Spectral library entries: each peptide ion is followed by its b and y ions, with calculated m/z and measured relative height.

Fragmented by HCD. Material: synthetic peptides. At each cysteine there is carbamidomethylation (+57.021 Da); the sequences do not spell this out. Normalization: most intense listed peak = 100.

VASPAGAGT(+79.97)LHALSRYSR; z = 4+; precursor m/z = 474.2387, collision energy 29
[
171.113	82% b2
175.119	18% y1
258.145	23% b3
291.161	6% y4(2+)
368.209	6% y9(3+)
425.214	10% y3
426.738	37% y7(2+)
471.233	11% y12(3+)
490.240	29% y13(3+)
490.580	31% b15(3+)
495.267	36% y8(2+)
546.270	100% y15(3+)
551.809	29% y9(2+)
575.281	20% y16(3+)
670.827	13% y11(2+)
734.856	57% y13(2+)
735.367	45% b15(2+)
770.375	59% y14(2+)
818.901	15% y15(2+)
]

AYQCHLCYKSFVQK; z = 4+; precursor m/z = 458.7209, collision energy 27
[
147.113	22% y1
235.108	25% b2
275.171	8% y2
374.240	8% y3
437.229	8% y10(3+)
450.253	5% y7(2+)
490.572	35% y11(3+)
530.268	12% y8(2+)
533.259	32% y12(3+)
586.810	15% y9(2+)
587.613	100% y13(3+)
608.340	25% y5
655.340	22% y10(2+)
735.355	30% y11(2+)
799.384	5% y12(2+)
899.499	2% y7
1059.529	2% y8
]

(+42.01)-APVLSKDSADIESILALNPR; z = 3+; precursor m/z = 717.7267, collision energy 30
[
175.119	7% y1
211.108	10% b2
272.172	29% y2
310.176	22% b3
386.215	37% y3
423.260	13% b4
499.299	57% y4
510.292	4% b5
513.759	10% b10(2+)
570.336	99% y5
634.822	16% b12(2+)
678.338	14% b13(2+)
683.420	100% y6
734.880	4% b14(2+)
791.422	5% b15(2+)
796.504	15% y7
883.536	32% y8
911.483	6% b9
1012.579	14% y9
1026.510	49% b10
1139.594	8% b11
1355.669	6% b13
]

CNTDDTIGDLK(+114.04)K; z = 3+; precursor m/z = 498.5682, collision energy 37
[
147.113	13% y1
275.081	36% b2
309.184	6% y4(2+)
376.129	23% b3
389.251	55% y2
491.155	25% b4
502.335	31% y3
606.182	28% b5
617.362	40% y4
674.383	100% y5
707.230	15% b6
787.467	9% y6
]

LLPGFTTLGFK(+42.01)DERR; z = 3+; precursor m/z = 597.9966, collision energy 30
[
166.114	2% y2(2+)
175.119	2% y1
227.175	9% b2
230.635	1% y3(2+)
460.263	2% y3
475.246	3% y7(2+)
531.788	3% y8(2+)
582.312	8% y9(2+)
632.836	19% y10(2+)
706.370	21% y11(2+)
734.881	49% y12(2+)
783.407	100% y13(2+)
]

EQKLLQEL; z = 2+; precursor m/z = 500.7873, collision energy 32
[
132.102	100% y1
258.108	31% b2
261.145	9% y2
389.203	8% y3
499.287	22% b4
612.372	23% b5
740.430	8% b6
743.466	30% y6
]